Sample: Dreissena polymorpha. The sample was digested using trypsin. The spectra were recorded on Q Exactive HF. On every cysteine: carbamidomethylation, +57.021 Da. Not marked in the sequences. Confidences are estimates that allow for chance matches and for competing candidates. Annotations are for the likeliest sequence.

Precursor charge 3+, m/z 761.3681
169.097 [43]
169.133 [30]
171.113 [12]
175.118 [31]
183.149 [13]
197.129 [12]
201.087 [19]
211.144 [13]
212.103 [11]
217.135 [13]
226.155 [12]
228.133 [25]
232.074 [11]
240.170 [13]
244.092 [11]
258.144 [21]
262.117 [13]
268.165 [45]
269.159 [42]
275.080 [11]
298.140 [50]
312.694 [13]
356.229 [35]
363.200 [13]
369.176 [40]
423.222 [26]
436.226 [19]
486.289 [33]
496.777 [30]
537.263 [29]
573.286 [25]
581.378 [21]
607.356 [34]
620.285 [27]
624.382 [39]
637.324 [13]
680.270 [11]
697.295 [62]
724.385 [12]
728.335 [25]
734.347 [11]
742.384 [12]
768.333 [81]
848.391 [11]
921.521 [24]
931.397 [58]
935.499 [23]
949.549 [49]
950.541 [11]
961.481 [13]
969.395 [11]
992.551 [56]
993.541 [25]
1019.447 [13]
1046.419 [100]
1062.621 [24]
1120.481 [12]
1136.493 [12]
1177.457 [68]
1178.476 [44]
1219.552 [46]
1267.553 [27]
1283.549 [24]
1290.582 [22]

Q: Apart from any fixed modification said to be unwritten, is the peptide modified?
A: Yes. What should be reported: cyclisation to pyroglutamate on the N-terminus.

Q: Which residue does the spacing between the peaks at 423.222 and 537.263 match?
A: Delta = 114.041; match: asparagine (N) (residue mass 114.043).

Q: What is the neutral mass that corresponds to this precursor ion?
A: The expression (m/z − 1.00728) × 3 evaluates to 2281.082 Da.

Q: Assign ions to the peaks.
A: 423.222: y3 +FEK, 537.263: y4 +N, 697.295: y5 +C, 768.333: y6 +A, 931.397: y7 +Y, 1046.419: y8 +D, 1177.457: y9 +M, 921.521: b8, 992.551: b9 +A, 496.777: b9²⁺, 258.144: y2-H2O, 680.270: y5-NH3

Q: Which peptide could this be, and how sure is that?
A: [-17.0265]-QKLRSPVEALMDYACNFEK
Certainty: confident

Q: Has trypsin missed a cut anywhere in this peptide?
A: 2 missed, following K2 and R4.

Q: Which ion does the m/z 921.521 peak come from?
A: Peak m/z 921.521 -> b8: the first 8 residues (QKLRSPVE), charge 1+.